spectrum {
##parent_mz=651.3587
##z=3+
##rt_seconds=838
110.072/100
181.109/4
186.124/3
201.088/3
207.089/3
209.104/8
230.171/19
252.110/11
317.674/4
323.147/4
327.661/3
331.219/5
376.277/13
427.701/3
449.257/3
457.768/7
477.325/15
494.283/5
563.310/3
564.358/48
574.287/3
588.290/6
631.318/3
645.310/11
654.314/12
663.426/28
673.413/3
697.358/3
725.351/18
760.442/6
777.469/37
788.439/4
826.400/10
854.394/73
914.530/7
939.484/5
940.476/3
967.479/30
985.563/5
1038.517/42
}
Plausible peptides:
1) [TMT6plex]-TYC[Carbamidomethyl]AEIAHNVSTK[TMT6plex] | 99%
Modifications: a TMT 6/10/11-plex tag on the N-terminus, carbamidomethylation on C3 and a TMT 6/10/11-plex tag on K13
Molecular formula: C79[13C]8H140N20[15N]2O26S
Precursor mass error: +15.5 ppm
Share of listed intensity explained: 94%
Backbone bonds with an ion: 12 of 12
Protein: Large ribosomal subunit protein eL32z (RPL32A, P49211)
Taxon: Arabidopsis thaliana
Precursor neutral mass: 1951.054 Da
Annotation:
ion	m/z
y1	376.277
y2	477.325
y3	564.358
y4	663.426
y5	777.469
y6	914.530
y6²⁺	457.768
y7	985.563
b1	331.219
b2	494.283
b3	654.314
b4	725.351
b5	854.394
b6	967.479
b7	1038.517
b8²⁺	588.290
b9²⁺	645.310
y5-NH3	760.442
y6-NH3²⁺	449.257
a4	697.358
a5	826.400
a6	939.484
int(AH-CO)	181.109
int(AE)	201.088
int(AH)	209.104
int(HN)	252.110
int(AHN)	323.147
imm(H)	110.072
cleaved tag	230.171
a6 isotope	940.476

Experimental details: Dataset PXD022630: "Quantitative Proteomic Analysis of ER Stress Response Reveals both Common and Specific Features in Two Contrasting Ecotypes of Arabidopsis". Biological source: Arabidopsis thaliana. Experimental condition: material: whole seedlings. The proteins were cleaved with trypsin. Peptides were fragmented with HCD and the spectra were recorded on Q Exactive.